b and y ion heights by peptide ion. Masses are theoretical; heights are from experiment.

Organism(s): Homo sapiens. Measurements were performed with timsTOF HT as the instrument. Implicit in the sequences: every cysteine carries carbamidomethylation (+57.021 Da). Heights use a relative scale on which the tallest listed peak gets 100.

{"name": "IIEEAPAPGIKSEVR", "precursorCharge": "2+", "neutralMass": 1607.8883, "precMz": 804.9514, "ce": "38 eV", "m_z": [274.187, 356.218, 485.261, 490.262, 556.298, 618.357, 653.350, 724.388, 731.441, 788.462, 885.515, 956.552, 1053.605, 1124.642, 1253.685], "h": [72.7, 52.3, 76.1, 100.0, 67.0, 18.8, 28.4, 21.0, 22.2, 38.6, 44.9, 26.7, 76.7, 17.0, 29.5], "assignment": ["y2", "b3", "b4", "y4", "b5", "y5", "b6", "b7", "y6", "y7", "y8", "y9", "y10", "y11", "y12"]}

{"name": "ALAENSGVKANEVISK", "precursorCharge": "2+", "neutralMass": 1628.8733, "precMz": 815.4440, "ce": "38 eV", "m_z": [234.145, 499.251, 760.420, 888.515, 941.505, 1044.605, 1396.743], "h": [87.5, 68.2, 35.2, 100.0, 59.1, 48.9, 90.9], "assignment": ["y2", "b5", "y7", "y8", "b10", "y10", "b14"]}

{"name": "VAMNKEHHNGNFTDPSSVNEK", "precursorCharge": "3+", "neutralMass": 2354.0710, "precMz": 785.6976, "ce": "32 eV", "m_z": [390.198, 531.251, 576.299, 690.317, 740.841, 760.384, 798.355, 810.393, 933.913, 976.458], "h": [46.5, 63.2, 100.0, 79.2, 84.0, 20.8, 70.1, 41.7, 31.9, 36.1], "assignment": ["y3", "b9^2", "y5", "b12^2", "b13^2", "y7", "b14^2", "b7", "b17^2", "y9"]}

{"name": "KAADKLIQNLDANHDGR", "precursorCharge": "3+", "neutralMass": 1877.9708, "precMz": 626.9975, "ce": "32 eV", "m_z": [386.203, 392.670, 484.226, 548.330, 570.263, 598.269, 605.843, 669.306, 683.347, 784.333, 804.908, 824.426, 840.427, 868.525, 875.945, 897.417, 1011.460, 1139.519], "h": [52.4, 66.4, 46.1, 15.9, 100.0, 26.9, 62.5, 26.9, 55.3, 41.4, 23.1, 23.1, 61.5, 32.2, 64.9, 60.1, 27.9, 32.2], "assignment": ["b4", "y7^2", "y4", "b10^2", "y10^2", "y5", "b11^2", "y6", "y12^2", "y7", "y14^2", "b15^2", "y15^2", "b8", "y16^2", "y8", "y9", "y10"]}

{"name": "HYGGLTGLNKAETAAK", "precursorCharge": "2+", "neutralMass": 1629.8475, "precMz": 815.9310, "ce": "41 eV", "m_z": [590.314, 629.304, 686.326, 718.409, 799.410, 1041.548, 1103.605, 1112.585, 1330.733], "h": [89.6, 100.0, 75.6, 72.1, 36.0, 53.5, 64.0, 61.6, 62.8], "assignment": ["y6", "b6", "b7", "y7", "b8", "b10", "y11", "b11", "y14"]}